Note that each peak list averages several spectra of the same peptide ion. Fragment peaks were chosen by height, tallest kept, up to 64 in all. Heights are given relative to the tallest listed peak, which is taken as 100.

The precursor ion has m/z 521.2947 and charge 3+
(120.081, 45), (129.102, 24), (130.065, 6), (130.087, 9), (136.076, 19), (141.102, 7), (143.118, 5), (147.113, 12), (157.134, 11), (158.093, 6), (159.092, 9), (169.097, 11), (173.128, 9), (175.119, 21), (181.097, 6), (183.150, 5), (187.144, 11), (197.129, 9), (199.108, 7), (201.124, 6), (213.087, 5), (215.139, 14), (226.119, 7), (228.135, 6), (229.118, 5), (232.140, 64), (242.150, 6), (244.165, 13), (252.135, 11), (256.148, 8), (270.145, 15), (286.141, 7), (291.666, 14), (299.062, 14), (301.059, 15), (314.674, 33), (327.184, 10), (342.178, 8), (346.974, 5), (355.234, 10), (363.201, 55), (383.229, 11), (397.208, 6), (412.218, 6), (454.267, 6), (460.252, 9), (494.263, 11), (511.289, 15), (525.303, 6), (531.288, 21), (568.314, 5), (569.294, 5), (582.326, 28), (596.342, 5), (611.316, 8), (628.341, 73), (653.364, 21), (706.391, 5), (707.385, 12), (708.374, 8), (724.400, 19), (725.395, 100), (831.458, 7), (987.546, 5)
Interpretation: PTAIQAAAIPPALDGR - 0.99
Matched intensity: 64%; Species: Escherichia coli
Ion assignments:
| m/z | ion |
|---|---|
| 141.102 | int. PA-28 |
| 158.093 | y1-17 |
| 169.097 | int. PA |
| 175.119 | y1 |
| 181.097 | b2-18 |
| 199.108 | b2 |
| 201.124 | int. LD-28 |
| 229.118 | int. LD |
| 232.140 | y2 |
| 242.150 | a3 |
| 252.135 | b3-18 |
| 270.145 | b3 |
| 286.141 | int. LDG |
| 314.674 | y6^2 |
| 342.178 | int. QAAA |
| 355.234 | a4 |
| 363.201 | y7^2 |
| 383.229 | b4 |
| 397.208 | int. PALD |
| 460.252 | y4 |
| 494.263 | b5-17 |
| 511.289 | b5 |
| 531.288 | y5 |
| 582.326 | b6 |
| 611.316 | y6-17 |
| 628.341 | y6 |
| 653.364 | b7 |
| 706.391 | b8-18 |
| 708.374 | y7-17 |
| 724.400 | b8 |
| 725.395 | y7 |

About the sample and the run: The biological source of the sample is Escherichia coli. Fragmentation mode: HCD.